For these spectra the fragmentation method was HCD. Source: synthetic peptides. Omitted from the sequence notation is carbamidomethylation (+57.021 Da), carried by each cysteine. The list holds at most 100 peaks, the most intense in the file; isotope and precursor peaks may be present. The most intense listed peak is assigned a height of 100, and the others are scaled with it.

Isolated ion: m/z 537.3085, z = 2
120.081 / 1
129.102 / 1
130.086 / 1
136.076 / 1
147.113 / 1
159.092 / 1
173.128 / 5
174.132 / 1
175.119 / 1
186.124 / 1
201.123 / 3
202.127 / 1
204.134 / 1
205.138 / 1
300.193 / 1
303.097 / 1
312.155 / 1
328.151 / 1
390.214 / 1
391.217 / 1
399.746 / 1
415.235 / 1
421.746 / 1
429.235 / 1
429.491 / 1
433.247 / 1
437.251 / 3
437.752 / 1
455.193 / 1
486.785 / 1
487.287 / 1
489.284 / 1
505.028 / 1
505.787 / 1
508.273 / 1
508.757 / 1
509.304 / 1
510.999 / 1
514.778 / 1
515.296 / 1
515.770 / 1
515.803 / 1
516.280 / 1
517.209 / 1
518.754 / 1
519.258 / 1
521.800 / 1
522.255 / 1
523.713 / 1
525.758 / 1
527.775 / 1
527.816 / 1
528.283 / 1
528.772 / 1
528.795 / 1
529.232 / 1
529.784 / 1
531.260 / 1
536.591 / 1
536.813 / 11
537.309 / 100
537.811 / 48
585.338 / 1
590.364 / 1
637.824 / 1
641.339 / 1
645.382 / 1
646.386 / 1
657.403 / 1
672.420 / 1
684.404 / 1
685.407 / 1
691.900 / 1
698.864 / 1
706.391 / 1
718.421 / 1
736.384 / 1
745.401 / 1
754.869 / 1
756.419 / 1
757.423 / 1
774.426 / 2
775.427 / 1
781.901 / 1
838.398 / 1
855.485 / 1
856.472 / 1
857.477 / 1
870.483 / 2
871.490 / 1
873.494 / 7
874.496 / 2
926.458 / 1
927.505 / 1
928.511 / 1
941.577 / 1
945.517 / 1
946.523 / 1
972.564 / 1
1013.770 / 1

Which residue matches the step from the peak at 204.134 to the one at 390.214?
Spacing 186.080 -> tryptophan (W), residue mass 186.079.

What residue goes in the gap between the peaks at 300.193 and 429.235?
A gap of 129.042 fits glutamate (E), residue mass 129.043.

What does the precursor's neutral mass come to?
1072.602 Da = 2 × (m/z − 1.00728).

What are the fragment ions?
129.102 y1-H2O | 130.086 y1-NH3 | 147.113 y1 | 159.092 imm. W | 173.128 a2 | 174.132 a2 isotope | 186.124 y2-H2O | 201.123 b2 | 202.127 b2 isotope | 204.134 y2 | 205.138 y2 isotope | 300.193 b3 | 390.214 y3 | 391.217 y3 isotope | 429.235 b4 | 437.251 y7++ | 437.752 y7++ isotope | 486.785 y8++ | 487.287 y8++ isotope | 489.284 y4 | 528.795 parent-NH3++ | 537.309 parent++ | 537.811 parent++ isotope | 585.338 b5 | 645.382 y5 | 646.386 y5 isotope | 684.404 b6 | 685.407 b6 isotope | 756.419 y6-H2O | 774.426 y6 | 775.427 y6 isotope | 855.485 y7-H2O | 856.472 y7-NH3 | 857.477 y7-NH3 isotope | 870.483 b7 | 871.490 b7 isotope | 873.494 y7 | 874.496 y7 isotope | 927.505 b8 | 928.511 b8 isotope | 972.564 y8

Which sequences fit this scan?
1. TVVERVWGK, confident, 99%

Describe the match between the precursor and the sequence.
The m/z calculates to 537.3087, so the error is -0.4 ppm.

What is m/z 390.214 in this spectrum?
It is y3 at m/z 390.214: the last 3 residues (WGK), charge 1+.